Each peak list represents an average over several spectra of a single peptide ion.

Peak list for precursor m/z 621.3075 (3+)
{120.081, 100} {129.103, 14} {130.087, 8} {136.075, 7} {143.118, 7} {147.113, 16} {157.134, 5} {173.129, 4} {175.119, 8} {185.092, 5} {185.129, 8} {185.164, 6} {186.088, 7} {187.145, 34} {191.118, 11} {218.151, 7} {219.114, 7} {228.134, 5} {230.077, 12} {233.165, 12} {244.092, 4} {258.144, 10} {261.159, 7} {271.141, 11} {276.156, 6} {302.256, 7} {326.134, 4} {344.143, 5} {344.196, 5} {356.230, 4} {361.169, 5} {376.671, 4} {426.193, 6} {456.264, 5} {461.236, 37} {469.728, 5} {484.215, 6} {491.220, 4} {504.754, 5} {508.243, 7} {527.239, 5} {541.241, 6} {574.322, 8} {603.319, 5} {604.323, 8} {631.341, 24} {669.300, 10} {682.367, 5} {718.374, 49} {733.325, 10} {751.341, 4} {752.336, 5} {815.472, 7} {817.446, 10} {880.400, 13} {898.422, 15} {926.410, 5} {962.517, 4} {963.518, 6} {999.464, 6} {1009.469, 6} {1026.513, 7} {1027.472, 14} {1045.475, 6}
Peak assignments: 120.08: imm F; 129.10: y1-H2O; 130.09: y1-NH3; 147.11: y1; 186.09: int GQ; 228.13: int GIG; 258.14: y2-H2O; 276.16: y2; 461.24: y4; 574.32: y5; 631.34: y6; 718.37: y7; 817.45: y8; 880.40: b7-H2O; 1027.47: b8-H2O; 1045.48: b8
Sequences that fit: {"ETITHHF(+31.99)FVSGIGQEK": 0.99}
Chemical formula: C83H124N22O27 | Calculated monoisotopic mass: 1860.9006 Da | Order not shown by the fragments: E1-F8, G13-Q14

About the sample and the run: Sample: Escherichia coli. Note that fragmentation was by HCD.